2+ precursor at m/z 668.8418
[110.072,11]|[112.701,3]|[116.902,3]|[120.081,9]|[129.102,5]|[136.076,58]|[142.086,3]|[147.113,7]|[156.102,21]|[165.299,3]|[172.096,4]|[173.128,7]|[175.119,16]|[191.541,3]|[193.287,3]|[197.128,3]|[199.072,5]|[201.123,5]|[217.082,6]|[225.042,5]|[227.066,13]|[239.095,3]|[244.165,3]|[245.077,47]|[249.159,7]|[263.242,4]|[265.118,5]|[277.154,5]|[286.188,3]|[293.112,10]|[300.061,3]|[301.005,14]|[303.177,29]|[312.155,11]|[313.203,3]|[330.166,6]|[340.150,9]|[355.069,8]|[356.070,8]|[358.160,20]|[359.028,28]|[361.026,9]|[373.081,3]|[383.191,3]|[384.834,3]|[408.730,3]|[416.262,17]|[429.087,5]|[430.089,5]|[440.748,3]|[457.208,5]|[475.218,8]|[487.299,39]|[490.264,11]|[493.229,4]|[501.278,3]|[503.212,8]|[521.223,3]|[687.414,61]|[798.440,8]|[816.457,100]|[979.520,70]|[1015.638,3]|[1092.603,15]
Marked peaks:
y1 +R 175.119
y2 +Q 303.177
y3 +I 416.262
y4 +A 487.299
y5 +K[+72.0211] 687.414
y6 +E 816.457
y6²⁺ 408.730
y7 +Y 979.520
y7²⁺ 490.264
y8 +L 1092.603
b2 +ED 245.077
b3 +L 358.160
b4 +Y 521.223
y6-H2O 798.440
b2-H2O 227.066
b3-H2O 340.150
b4-H2O 503.212
a2 217.082
a3 330.166
a4 493.229
int. LY-CO 249.159
int. YE-CO 265.118
int. LY 277.154
int. YE 293.112
Y immonium 136.076
Candidates, best first: {"EDLYEK[+72.0211]AIQR": "probable, 90%"}
Calculated monoisotopic mass: 1335.6670 Da; Matched intensity: 71%; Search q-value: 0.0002; Protein: Translation elongation factor 2 (LOC113213389, A0A6J1T4J1); Neutral mass: 1335.669 Da

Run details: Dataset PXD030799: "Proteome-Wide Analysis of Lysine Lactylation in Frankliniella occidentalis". Biological source: Frankliniella sp. BIOUG14947-G11. The sample: material: whole insect; extract: anti-lactyllysine immunoaffinity enrichment. Proteins were proteolysed with trypsin. Mass spectrometer Q Exactive HF, fragmentation HCD.